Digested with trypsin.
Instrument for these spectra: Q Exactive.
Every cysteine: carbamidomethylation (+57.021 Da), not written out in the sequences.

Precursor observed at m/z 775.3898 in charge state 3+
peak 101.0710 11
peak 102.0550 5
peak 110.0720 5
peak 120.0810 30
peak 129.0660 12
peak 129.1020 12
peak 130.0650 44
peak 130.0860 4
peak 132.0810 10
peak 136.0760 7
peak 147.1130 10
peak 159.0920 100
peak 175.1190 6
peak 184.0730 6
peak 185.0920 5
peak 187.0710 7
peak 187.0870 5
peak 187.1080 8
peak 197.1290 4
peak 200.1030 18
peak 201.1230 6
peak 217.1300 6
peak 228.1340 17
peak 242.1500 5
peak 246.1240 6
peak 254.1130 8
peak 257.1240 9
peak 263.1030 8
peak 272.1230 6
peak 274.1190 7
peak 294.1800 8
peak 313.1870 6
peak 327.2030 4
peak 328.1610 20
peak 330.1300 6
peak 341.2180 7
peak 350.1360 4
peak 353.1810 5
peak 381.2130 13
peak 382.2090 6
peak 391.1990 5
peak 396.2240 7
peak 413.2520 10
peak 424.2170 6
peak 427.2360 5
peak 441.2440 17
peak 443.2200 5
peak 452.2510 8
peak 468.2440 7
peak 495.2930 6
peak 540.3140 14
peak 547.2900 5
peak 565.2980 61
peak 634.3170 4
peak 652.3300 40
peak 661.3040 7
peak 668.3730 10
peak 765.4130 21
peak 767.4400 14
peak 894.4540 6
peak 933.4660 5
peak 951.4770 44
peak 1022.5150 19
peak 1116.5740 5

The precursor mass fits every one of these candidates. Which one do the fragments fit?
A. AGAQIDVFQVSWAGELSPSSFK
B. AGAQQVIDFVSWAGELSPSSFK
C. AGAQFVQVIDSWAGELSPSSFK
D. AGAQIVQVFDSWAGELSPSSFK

AGAQIVQVFDSWAGELSPSSFK, candidate D.

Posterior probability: 0.99
Matched peaks: a2 at 101.0710, imm E at 102.0550, imm F at 120.0810, b2 at 129.0660, y1-H2O at 129.1020, y1-NH3 at 130.0860, y1 at 147.1130, imm W at 159.0920, internal SP at 185.0920, internal GE at 187.0710, b3 at 200.1030, internal LS at 201.1230, internal VQ at 228.1340, internal QI at 242.1500, internal SW-CO at 246.1240, internal SPS-H2O at 254.1130, internal GAQ at 257.1240, internal FD at 263.1030, internal SPS at 272.1230, internal SW at 274.1190, y2 at 294.1800, internal AQI at 313.1870, internal VQV at 327.2030, b4 at 328.1610, internal QIV at 341.2180, internal FDS at 350.1360, y3 at 381.2130, a5 at 413.2520, b5-NH3 at 424.2170, b5 at 441.2440, y4 at 468.2440, b6 at 540.3140, y5-H2O at 547.2900, y5 at 565.2980, y6-H2O at 634.3170, y6 at 652.3300, b7 at 668.3730, y7 at 765.4130, b8 at 767.4400, y8 at 894.4540, y9-H2O at 933.4660, y9 at 951.4770, y10 at 1022.5150, b11 at 1116.5740